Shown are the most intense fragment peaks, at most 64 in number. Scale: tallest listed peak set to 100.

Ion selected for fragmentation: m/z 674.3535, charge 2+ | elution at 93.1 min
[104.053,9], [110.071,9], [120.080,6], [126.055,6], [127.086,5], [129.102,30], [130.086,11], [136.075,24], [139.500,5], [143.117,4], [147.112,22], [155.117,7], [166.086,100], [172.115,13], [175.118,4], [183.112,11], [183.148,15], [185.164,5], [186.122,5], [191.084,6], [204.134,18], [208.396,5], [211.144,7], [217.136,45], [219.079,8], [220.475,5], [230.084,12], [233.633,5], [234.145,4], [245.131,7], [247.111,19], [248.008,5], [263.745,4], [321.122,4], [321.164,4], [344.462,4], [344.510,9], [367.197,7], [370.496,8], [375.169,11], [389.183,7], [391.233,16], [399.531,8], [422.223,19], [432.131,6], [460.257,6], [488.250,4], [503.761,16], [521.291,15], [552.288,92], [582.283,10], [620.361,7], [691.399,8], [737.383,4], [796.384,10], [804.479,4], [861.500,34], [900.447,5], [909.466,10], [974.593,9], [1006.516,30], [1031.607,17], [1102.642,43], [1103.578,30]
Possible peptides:
1. MLPPIDVSQYGK: 99%
Mods: none | Mass error: +1.5 ppm | Intensity explained: 42% | Neutral mass: 1346.692 Da | Termini: one end was not made by the enzyme
Annotated peaks: 104.053 -> Imm-M | 129.102 -> y1-H2O+ | 130.086 -> y1-NH3+ | 136.075 -> Imm-Y | 147.112 -> y1+ | 186.122 -> y2-H2O+ | 204.134 -> y2+ | 217.136 -> a2+ | 245.131 -> b2+ | 367.197 -> y3+ | 503.761 -> y9++ | 552.288 -> y10++ | 582.283 -> y5+ | 796.384 -> y7+ | 909.466 -> y8+ | 1006.516 -> y9+ | 1103.578 -> y10+

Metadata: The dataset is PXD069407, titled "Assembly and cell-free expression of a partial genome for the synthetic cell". Experimental condition: material: cell-free expression reaction (PURE system); time: 16 h at 37 °C; extract: tryptic digest. The proteins had been digested by trypsin. Analysis was carried out on Q Exactive.